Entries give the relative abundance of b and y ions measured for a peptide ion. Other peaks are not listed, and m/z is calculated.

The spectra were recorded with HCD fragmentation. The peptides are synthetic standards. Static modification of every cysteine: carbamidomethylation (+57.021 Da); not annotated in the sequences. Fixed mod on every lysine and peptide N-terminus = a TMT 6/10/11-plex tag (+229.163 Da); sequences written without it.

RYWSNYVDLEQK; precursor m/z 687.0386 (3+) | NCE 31
376.28=250 <y1>
468.75=125 <b5^2+>
504.33=312 <y2>
550.28=312 <b6^2+>
599.81=312 <b7^2+>
633.38=312 <y3>
657.33=999 <b8^2+>
713.87=187 <b9^2+>
746.46=312 <y4>
778.39=250 <b10^2+>
842.42=62 <b11^2+>
861.49=375 <y5>
936.49=62 <b5>
960.56=62 <y6>
1099.55=62 <b6>
1313.65=125 <b8>

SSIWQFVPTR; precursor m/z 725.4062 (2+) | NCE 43
175.12=919 <y1>
276.17=50 <y2>
317.20=440 <b1>
373.22=719 <y3>
404.23=809 <b2>
472.29=160 <y4>
517.32=999 <b3>
619.36=140 <y5>
703.40=490 <b4>
747.41=110 <y6>
831.46=669 <b5>
933.49=170 <y7>
978.52=220 <b6>
1046.58=40 <y8>
1077.59=40 <b7>
1133.61=80 <y9>
1275.69=40 <b9>

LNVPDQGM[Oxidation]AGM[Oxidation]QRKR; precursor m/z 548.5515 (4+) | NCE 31
175.12=70 <y1>
266.69=10 <y2^2+>
272.85=10 <y4^3+>
340.87=10 <y6^3+>
343.25=90 <b1>
364.55=30 <y7^3+>
413.56=30 <y8^3+>
457.30=739 <b2>
475.25=689 <y10^3+>
510.80=90 <y6^2+>
513.60=20 <y11^3+>
545.95=360 <y12^3+>
556.37=999 <b3>
619.84=40 <y8^2+>
648.35=180 <y9^2+>
673.03=30 <b14^3+>
712.38=50 <y10^2+>
768.45=280 <b5>
769.89=50 <y11^2+>
818.42=70 <y12^2+>
896.50=20 <b6>
953.53=20 <b7>

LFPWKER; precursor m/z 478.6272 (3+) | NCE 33
175.12=999 <y1>
304.16=40 <y2>
331.21=20 <y3^2+>
343.25=300 <b1>
424.25=20 <y4^2+>
472.78=190 <y5^2+>
490.32=400 <b2>
546.31=190 <y6^2+>
565.86=240 <b5^2+>
630.38=410 <b6^2+>
773.45=10 <b4>
944.55=40 <y5>

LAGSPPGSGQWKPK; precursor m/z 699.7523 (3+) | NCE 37
343.25=360 <b1>
376.28=140 <y1>
414.29=220 <b2>
415.80=70 <y3^2+>
471.31=220 <b3>
473.33=999 <y2>
508.84=120 <y4^2+>
558.34=579 <b4>
572.87=30 <y5^2+>
601.38=60 <y6^2+>
644.89=50 <y7^2+>
655.40=20 <b5>
673.40=50 <y8^2+>
721.93=240 <y9^2+>
752.45=10 <b6>
770.46=669 <y10^2+>
809.47=30 <b7>
812.96=220 <b12^2+>
813.97=70 <y11^2+>
830.59=90 <y3>
842.48=70 <y12^2+>
878.00=120 <y13^2+>
896.50=40 <b8>
953.53=40 <b9>
1016.67=50 <y4>
1081.58=70 <b10>
1201.75=30 <y6>
1267.66=30 <b11>
1288.78=20 <y7>
1345.80=20 <y8>
1442.85=60 <y9>
1539.90=30 <y10>

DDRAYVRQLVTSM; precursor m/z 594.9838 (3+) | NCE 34
150.06=480 <y1>
237.09=470 <y2>
308.67=260 <b3^2+>
338.14=60 <y3>
344.18=60 <b4^2+>
345.20=999 <b1>
425.72=80 <b5^2+>
460.22=300 <b2>
475.25=30 <b6^2+>
553.30=140 <b7^2+>
617.33=70 <b8^2+>
662.36=380 <y11^2+>
673.87=100 <b9^2+>
719.88=839 <y12^2+>
723.41=110 <b10^2+>
773.93=110 <b11^2+>
817.45=50 <b12^2+>
1096.58=40 <y9>
1167.62=70 <y10>